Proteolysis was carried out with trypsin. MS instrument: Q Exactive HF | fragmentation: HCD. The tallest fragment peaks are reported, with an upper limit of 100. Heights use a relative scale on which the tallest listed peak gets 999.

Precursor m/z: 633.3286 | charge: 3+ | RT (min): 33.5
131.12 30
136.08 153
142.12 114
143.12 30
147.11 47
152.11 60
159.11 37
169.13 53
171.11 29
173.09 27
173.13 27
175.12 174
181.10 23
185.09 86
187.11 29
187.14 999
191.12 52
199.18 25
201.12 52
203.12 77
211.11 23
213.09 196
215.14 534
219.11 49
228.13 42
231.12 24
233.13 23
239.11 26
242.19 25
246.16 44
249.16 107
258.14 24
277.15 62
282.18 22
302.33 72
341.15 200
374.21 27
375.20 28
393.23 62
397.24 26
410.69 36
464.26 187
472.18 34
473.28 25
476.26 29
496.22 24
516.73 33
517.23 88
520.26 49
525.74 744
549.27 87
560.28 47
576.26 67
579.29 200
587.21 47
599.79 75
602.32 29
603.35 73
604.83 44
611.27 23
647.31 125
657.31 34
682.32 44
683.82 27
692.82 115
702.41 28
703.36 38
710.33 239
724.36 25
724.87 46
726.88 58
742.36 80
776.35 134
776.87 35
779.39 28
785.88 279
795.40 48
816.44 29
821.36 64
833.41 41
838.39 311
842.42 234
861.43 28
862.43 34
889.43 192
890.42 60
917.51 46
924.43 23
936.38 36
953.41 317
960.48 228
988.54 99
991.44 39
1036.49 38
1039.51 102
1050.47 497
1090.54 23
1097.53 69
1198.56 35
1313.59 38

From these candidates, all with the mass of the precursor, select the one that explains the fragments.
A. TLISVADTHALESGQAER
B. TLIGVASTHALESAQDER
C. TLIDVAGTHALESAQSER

Answer: A

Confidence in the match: 0.90
Interpreted peaks: {"175.12": "y1", "375.20": "y3", "560.28": "y5", "647.31": "y6", "776.35": "y7", "889.43": "y8", "960.48": "y9", "1097.53": "y10", "549.27": "y10²⁺", "1198.56": "y11", "599.79": "y11²⁺", "1313.59": "y12", "657.31": "y12²⁺", "692.82": "y13²⁺", "742.36": "y14²⁺", "785.88": "y15²⁺", "842.42": "y16²⁺", "215.14": "b2", "862.43": "b17²⁺", "683.82": "y13-H2O²⁺", "776.87": "y15-H2O²⁺", "833.41": "y16-H2O²⁺", "397.24": "b4-H2O", "187.14": "a2", "258.14": "int(SVA)"}